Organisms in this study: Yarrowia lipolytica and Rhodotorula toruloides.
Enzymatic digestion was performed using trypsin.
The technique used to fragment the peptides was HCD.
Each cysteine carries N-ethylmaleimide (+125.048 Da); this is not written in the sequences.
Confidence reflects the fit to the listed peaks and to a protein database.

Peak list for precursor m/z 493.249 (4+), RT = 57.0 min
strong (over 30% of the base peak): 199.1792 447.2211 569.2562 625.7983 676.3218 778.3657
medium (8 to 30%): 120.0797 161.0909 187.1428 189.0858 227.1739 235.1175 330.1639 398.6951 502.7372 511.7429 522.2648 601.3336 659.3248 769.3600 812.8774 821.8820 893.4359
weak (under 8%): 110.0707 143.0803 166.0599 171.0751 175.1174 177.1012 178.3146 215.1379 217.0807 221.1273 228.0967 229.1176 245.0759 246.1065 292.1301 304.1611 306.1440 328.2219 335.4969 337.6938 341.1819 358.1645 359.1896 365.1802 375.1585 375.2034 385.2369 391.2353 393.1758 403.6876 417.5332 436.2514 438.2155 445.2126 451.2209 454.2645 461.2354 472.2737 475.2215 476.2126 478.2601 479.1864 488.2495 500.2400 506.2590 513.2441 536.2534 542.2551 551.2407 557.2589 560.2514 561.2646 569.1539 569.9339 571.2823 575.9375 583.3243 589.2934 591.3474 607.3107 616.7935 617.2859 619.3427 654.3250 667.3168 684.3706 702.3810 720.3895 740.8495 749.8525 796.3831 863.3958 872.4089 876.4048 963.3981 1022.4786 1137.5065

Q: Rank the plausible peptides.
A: LLTSGFTLDEPHHFAER
Confidence: confident
Could also be: none close

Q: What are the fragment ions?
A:
Imm-H	110.0707
Imm-F	120.0797
internal TS-CO	161.0909
internal TS-H2O	171.0751
y1	175.1174
internal LT-CO	187.1428
internal TS	189.0858
a2	199.1792
internal LT	215.1379
internal DE-CO	217.0807
b2	227.1739
internal TSG-H2O	228.0967
internal LD	229.1176
internal PH	235.1175
internal DE	245.0759
internal TSG	246.1065
internal SGF	292.1301
y2	304.1611
internal GFT	306.1440
b3	328.2219
y5++	330.1639
internal LTSG	359.1896
internal TSGF	393.1758
y6++	398.6951
y10+++	417.5332
y7-H2O++	438.2155
y7++	447.2211
y11+++	451.2209
b5-H2O	454.2645
b5	472.2737
internal DEPH	479.1864
y12+++	500.2400
y8-H2O++	502.7372
y8++	511.7429
y4	522.2648
y9-H2O++	560.2514
y9++	569.2562
a6	591.3474
b6-H2O	601.3336
y10-H2O++	616.7935
y10-NH3++	617.2859
b6	619.3427
y10++	625.7983
y5	659.3248
y11-H2O++	667.3168
y11++	676.3218
b7-H2O	702.3810
b7	720.3895
y12-H2O++	740.8495
y12++	749.8525
y13-H2O++	769.3600
y13++	778.3657
y6	796.3831
y14-H2O++	812.8774
y14++	821.8820
y15-H2O++	863.3958
y15++	872.4089
y7-NH3	876.4048
y7	893.4359
y8	1022.4786
y9	1137.5065

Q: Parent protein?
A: Hsp90 protein-domain containing protein (AAT19DRAFT_11492, A0A2S9ZWY4, Rhodotorula toruloides), residues 738 to 754; it is shared, with other genes numbering 4.

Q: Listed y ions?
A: y1, y2, y4, y5, y6, y7, y8, y9, y10, y11, y12, y13, y14 and y15.

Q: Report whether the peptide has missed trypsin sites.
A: No, none.

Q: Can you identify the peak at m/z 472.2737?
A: m/z 472.2737 represents b5, namely the first 5 residues (LLTSG), charge 1+.